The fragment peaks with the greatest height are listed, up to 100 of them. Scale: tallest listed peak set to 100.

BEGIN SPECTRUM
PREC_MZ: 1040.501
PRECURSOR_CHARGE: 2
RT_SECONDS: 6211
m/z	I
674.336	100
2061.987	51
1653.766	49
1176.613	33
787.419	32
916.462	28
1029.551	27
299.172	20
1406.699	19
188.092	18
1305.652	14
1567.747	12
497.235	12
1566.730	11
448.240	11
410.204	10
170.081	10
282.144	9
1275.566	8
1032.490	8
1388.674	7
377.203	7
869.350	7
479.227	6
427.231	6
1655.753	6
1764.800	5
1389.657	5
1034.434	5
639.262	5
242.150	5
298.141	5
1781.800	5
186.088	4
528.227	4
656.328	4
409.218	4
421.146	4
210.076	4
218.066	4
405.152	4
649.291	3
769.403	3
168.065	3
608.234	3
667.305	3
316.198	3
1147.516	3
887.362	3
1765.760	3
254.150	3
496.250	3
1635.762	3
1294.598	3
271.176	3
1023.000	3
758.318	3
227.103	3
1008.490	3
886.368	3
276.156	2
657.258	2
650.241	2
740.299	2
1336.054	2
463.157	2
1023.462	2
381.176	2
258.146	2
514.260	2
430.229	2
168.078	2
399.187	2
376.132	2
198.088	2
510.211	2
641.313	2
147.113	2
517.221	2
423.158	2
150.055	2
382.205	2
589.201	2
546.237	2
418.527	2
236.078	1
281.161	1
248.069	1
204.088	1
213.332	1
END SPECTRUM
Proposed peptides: {"QGLQSC(cam)TEFLELPEATEK": 0.99}
Modified residues: carbamidomethylation on C6
Monoisotopic mass: 2078.9830 Da
Share of listed intensity explained: 71%
Observed mass: 2078.987 Da
Identified fragments: y6 674.336, y14 1653.766, y10 1176.613, y7 787.419, y8 916.462, y9 1029.551, b3 299.172, y12 1406.699, y11 1305.652, y13 isotope 1567.747, b5-NH3 497.235, y13 1566.730, y4 448.240, b4-NH3 410.204, b3-NH3 282.144, b11-H2O 1275.566, y3 377.203, b4 427.231, y15-NH3 1764.800, b9-NH3 1034.434, internal LQ 242.150, internal PEA 298.141, y15 1781.800, b2 186.088, internal PEATE 528.227, y6-H2O 656.328, b4-H2O 409.218, y7-H2O 769.403, b10-NH3 1147.516, b8-NH3 887.362, b5-H2O 496.250, y14-H2O 1635.762, a3 271.176, b7-NH3 758.318, internal PE 227.103, b8-H2O 886.368, y2 276.156, b6-NH3 657.258, y2-H2O 258.146, b5 514.260, y4-H2O 430.229, b2-H2O 168.078, internal PEAT 399.187, y1 147.113, b3-H2O 281.161, internal SC(cam) 248.069

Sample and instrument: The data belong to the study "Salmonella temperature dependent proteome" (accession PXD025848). The origin of the sample is Salmonella enterica subsp. enterica serovar Typhimurium str. 14028S. Experimental condition: strain: 14028s (NCTC 12023); genotype: wild type; material: whole cell lysate; treatment: growth temperature 20 °C; medium: LB medium. Cleaved with trypsin. The instrument was Q Exactive.